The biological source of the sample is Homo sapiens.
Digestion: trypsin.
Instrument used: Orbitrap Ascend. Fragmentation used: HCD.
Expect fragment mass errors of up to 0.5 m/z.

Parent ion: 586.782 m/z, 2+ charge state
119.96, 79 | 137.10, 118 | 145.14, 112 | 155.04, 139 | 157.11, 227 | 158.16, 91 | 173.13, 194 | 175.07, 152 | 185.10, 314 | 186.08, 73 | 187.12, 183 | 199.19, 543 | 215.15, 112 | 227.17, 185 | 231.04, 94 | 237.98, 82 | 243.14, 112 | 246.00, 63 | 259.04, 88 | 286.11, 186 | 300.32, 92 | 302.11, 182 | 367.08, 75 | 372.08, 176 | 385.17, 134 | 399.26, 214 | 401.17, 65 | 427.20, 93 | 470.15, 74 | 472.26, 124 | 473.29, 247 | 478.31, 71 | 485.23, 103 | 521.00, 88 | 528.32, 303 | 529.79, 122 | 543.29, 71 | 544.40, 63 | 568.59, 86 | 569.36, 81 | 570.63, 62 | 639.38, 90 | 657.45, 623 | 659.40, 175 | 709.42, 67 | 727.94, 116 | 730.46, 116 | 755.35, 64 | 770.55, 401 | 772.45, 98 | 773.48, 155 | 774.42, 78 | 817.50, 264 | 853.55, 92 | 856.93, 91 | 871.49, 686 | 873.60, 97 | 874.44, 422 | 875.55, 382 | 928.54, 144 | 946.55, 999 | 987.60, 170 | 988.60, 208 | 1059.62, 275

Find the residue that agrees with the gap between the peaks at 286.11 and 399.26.
The residue matching the gap of 113.15 is leucine or isoleucine (L/I), residue mass 113.08.

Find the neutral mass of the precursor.
That works out to 1171.549 Da: (m/z − 1.00728) × 2.

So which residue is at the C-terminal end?
Lysine [K].

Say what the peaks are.
y1-H2O = 137.10, a2 = 145.14, b2-H2O = 155.04, b2 = 173.13, y2 = 286.11, b3 = 302.11, b4-H2O = 385.17, y3 = 399.26, y4 = 528.32, y5-H2O = 639.38, y5 = 657.45, y6 = 770.55, y7 = 871.49

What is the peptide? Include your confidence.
{"DGETLEELMK[Label:13C(6)15N(2)]": "99%"}

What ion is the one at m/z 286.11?
Assignment for m/z 286.11: y2, i.e. the last 2 residues (MK), charge 1+.

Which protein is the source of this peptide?
Plastin-3 (PLS3, P13797), residues 257 to 266.

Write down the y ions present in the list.
y2, y3, y4, y5, y6 and y7.